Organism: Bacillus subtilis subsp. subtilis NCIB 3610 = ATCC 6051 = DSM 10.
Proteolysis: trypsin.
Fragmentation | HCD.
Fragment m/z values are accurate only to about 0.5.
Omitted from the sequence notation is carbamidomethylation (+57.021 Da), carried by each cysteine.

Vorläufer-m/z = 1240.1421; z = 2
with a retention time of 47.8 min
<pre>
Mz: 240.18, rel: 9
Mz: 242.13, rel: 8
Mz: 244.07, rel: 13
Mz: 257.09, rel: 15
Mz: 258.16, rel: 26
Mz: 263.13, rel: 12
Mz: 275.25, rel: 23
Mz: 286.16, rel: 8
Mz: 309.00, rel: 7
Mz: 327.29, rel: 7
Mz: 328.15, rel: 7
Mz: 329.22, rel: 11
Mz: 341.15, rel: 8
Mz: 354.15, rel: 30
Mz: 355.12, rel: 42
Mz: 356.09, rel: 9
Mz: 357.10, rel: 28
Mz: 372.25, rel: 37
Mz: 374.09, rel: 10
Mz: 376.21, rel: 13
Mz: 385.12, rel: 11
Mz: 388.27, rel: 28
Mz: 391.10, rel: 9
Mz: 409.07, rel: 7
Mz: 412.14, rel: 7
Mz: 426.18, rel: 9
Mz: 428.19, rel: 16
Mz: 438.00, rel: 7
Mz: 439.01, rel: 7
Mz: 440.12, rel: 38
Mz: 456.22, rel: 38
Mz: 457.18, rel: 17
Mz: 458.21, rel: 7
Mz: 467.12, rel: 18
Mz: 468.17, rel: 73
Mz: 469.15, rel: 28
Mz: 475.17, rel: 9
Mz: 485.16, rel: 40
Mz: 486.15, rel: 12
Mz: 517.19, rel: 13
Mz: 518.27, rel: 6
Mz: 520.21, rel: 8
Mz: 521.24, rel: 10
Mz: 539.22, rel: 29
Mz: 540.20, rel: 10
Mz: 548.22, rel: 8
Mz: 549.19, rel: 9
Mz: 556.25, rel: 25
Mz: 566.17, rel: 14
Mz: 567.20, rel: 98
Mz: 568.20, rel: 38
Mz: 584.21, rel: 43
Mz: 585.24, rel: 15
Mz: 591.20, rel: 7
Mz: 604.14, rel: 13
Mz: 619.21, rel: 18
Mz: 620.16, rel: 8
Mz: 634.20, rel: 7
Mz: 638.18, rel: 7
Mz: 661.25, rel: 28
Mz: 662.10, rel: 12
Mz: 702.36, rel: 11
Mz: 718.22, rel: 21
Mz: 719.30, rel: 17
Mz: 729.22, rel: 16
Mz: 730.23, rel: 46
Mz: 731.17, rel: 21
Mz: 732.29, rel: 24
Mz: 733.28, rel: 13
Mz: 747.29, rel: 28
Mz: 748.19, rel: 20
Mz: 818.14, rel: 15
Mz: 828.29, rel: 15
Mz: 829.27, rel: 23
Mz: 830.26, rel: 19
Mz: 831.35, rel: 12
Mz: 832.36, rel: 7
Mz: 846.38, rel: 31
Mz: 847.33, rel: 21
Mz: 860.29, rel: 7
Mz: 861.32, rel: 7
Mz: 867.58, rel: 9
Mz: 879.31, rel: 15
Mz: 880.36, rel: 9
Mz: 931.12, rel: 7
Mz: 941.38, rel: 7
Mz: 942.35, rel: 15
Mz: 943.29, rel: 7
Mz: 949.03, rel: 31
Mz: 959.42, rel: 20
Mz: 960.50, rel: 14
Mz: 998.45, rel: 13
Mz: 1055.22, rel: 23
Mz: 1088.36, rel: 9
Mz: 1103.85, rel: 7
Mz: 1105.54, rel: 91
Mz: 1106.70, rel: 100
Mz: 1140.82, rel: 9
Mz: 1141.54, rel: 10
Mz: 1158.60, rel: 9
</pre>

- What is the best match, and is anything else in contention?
  QAGDLVYVIGETKPEFAGSELQK, 0.99

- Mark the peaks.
  275.25 → y2
388.27 → y3
517.19 → y4
604.14 → y5
661.25 → y6
732.29 → y7
879.31 → y8
1105.54 → y10
257.09 → b3
372.25 → b4
485.16 → b5
584.21 → b6
747.29 → b7
846.38 → b8
959.42 → b9
861.32 → y8-18
354.15 → b4-18
355.12 → b4-17
467.12 → b5-18
468.17 → b5-17
566.17 → b6-18
567.20 → b6-17
729.22 → b7-18
730.23 → b7-17
828.29 → b8-18
829.27 → b8-17
941.38 → b9-18
942.35 → b9-17
998.45 → b10-18
556.25 → a6
356.09 → b4-17+i
469.15 → b5-17+i
486.15 → b5+i
568.20 → b6-17+i
585.24 → b6+i
662.10 → y6+i
731.17 → b7-17+i
733.28 → y7+i
847.33 → b8+i
880.36 → y8+i
943.29 → b9-17+i
960.50 → b9+i